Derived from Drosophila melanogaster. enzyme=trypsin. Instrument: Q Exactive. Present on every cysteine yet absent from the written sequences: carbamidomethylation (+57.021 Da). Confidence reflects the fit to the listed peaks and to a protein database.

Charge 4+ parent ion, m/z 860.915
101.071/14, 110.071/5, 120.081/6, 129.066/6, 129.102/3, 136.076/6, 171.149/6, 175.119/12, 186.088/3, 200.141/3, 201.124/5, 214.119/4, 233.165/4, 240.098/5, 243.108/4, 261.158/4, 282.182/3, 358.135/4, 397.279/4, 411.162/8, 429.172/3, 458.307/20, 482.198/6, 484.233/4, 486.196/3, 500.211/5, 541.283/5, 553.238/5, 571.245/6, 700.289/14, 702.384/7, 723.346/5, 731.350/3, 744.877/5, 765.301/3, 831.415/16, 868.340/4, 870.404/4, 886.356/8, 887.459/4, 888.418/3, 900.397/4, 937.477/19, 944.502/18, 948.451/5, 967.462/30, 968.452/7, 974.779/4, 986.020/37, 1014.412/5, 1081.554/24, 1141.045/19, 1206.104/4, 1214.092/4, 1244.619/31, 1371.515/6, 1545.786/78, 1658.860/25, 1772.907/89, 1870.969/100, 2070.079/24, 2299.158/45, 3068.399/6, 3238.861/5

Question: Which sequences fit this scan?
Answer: GAGGGEAAEGEQQGGDVVVNLGMIYHLEEDALVR [confident]

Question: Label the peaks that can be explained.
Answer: a2 101.071 | immonium H 110.071 | b2 129.066 | immonium Y 136.076 | y1 175.119 | b3 186.088 | int VN 214.119 | b4 243.108 | int QGGD 358.135 | b6-H2O 411.162 | b6 429.172 | y4 458.307 | b7-H2O 482.198 | b7 500.211 | y9^2 541.283 | b8-H2O 553.238 | b8 571.245 | b9 700.289 | y6 702.384 | y12^2 744.877 | y7 831.415 | b11-H2O 868.340 | b11 886.356 | y8 944.502 | y17^2 986.020 | b12 1014.412 | y9 1081.554 | y10 1244.619 | b16 1371.515 | y13 1545.786 | y14 1658.860 | y15 1772.907 | y18 2070.079 | y21 2299.158

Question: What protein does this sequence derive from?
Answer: GH26960p (Porin2, Q9VKP2), residues 211 to 244.